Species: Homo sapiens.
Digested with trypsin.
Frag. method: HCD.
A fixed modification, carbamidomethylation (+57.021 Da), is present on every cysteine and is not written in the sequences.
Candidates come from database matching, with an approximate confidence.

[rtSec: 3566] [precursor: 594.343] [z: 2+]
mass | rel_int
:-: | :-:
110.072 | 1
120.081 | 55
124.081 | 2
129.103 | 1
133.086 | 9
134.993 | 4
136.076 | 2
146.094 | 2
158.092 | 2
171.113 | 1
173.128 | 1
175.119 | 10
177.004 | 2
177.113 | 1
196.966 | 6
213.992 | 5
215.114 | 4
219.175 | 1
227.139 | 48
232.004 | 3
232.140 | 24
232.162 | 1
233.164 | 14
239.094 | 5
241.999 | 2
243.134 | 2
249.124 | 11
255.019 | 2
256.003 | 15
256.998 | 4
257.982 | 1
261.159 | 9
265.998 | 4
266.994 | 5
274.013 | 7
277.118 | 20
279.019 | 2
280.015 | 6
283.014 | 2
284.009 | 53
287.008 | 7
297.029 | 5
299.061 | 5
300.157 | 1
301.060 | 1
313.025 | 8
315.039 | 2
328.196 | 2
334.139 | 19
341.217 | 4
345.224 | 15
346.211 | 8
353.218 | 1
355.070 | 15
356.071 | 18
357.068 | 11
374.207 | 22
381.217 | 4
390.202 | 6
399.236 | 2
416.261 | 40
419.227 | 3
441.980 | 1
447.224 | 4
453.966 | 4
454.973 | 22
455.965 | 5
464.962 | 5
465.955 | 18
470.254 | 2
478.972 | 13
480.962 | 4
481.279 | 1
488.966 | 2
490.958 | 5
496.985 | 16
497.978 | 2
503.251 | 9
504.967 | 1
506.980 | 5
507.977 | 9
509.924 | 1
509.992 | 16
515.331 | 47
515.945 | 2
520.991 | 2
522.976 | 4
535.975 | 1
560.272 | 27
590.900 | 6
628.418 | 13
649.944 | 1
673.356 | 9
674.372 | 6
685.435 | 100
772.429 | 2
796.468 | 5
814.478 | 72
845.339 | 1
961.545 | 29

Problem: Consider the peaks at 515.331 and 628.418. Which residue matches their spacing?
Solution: They sit 113.087 apart, and that matches leucine or isoleucine (L/I) (residue mass 113.084).

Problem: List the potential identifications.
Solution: [Acetyl]-ALFEGLVAIGR
Confidence in the match: 99%
Also possible: none in contention

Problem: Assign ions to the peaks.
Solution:
175.12 y1
232.14 y2
345.22 y3
416.26 y4
515.33 y5
628.42 y6
685.44 y7
814.48 y8
961.55 y9
481.28 y9^2
227.14 b2
374.21 b3
503.25 b4
560.27 b5
673.36 b6
772.43 b7
158.09 y1-NH3
215.11 y2-NH3
328.20 y3-NH3
399.24 y4-NH3
796.47 y8-H2O
346.21 a3
171.11 GL internal
233.16 LF-CO internal
249.12 FE-CO internal
261.16 LF internal
277.12 FE internal
300.16 EGL internal
334.14 FEG internal
341.22 GLVA internal
390.20 LFE internal
447.22 LFEG internal
120.08 Imm-F

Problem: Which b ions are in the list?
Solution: b2, b3, b4, b5, b6 and b7.

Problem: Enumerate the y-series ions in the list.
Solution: y1, y2, y3, y4, y5, y6, y7, y8 and y9.

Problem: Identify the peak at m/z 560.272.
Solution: Peak at m/z 560.272, assigned b5: the first 5 residues (ALFEG), charge 1+.

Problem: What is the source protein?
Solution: Ankyrin repeat and death domain-containing protein 1A (ANKDD1A, Q495B1), residues 480 to 490.